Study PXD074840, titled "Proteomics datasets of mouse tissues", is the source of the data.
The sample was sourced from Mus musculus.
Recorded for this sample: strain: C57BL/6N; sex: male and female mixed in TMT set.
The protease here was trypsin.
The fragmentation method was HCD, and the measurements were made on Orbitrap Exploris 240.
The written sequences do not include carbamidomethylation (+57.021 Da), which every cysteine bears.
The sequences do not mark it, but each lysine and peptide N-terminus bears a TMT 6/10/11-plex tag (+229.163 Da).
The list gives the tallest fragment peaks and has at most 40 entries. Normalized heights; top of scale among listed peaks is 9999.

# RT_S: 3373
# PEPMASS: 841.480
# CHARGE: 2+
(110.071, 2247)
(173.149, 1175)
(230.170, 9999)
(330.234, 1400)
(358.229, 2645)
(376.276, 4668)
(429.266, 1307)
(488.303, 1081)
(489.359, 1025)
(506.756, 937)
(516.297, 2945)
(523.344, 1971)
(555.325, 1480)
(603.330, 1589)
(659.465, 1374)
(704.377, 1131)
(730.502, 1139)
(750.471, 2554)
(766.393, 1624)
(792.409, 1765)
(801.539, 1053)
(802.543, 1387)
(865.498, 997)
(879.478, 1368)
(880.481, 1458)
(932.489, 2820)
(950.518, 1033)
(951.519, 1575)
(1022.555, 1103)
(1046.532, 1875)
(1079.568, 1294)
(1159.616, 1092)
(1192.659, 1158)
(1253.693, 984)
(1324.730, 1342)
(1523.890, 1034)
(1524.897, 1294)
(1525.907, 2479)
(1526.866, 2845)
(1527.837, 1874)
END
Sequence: QASSTLDNLFK (secure, 99%)
Protein match: Protein S100 (S100g, Q91XG5)
Protein's organism: Mus musculus
Precursor neutral mass: 1680.945 Da
Residues whose order the peaks leave open: none
Annotation:
230.170: tag ion
330.234: a1
358.229: b1
376.276: y1
429.266: b2
488.303: a3
516.297: b3
523.344: y2
603.330: b4
704.377: b5
750.471: y4
865.498: y5
932.489: b7
1046.532: b8
1159.616: b9
1253.693: y9
1324.730: y10
Likely co-fragmented peptide: TGQSYLAAGLLK/2 at m/z 840.51, with y2 489.359, y4 659.465, y5 730.502, b5 766.393, y6 801.539, b6 879.478, b7 950.518